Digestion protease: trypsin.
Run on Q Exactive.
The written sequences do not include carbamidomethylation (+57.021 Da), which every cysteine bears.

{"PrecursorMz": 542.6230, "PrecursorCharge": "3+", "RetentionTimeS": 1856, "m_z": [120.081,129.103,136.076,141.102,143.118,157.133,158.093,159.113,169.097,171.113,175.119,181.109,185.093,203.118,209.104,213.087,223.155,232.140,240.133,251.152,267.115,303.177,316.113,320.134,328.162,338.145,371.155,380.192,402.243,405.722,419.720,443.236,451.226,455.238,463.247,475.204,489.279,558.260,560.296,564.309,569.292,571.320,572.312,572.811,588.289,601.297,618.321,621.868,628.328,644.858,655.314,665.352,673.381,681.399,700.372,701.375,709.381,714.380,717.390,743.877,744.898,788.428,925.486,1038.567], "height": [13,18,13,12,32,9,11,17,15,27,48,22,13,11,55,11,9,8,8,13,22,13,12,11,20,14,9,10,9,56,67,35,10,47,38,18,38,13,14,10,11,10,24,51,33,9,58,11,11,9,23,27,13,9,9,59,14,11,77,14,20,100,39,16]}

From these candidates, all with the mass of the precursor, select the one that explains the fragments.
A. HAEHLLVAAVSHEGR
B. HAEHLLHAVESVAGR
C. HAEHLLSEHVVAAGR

Option B, HAEHLLHAVESVAGR.

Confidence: 0.99
Peaks accounted for: 175.12 [y1+], 232.14 [y2+], 303.18 [y3+], 402.24 [y4+], 489.28 [y5+], 618.32 [y6+], 717.39 [y7+], 788.43 [y8+], 925.49 [y9+], 463.25 [y9++], 1038.57 [y10+], 644.86 [y12++], 709.38 [y13++], 744.90 [y14++], 209.10 [b2+], 338.15 [b3+], 475.20 [b4+], 588.29 [b5+], 701.38 [b6+], 419.72 [b7++], 455.24 [b8++], 569.29 [b10++], 158.09 [y1-NH3+], 601.30 [y6-NH3+], 320.13 [b3-H2O+], 181.11 [a2+], 560.30 [a5+], 673.38 [a6+], 143.12 [int. AV-CO], 171.11 [int. AV], 223.16 [int. HL-CO], 251.15 [int. HL], 380.19 [int. EHL]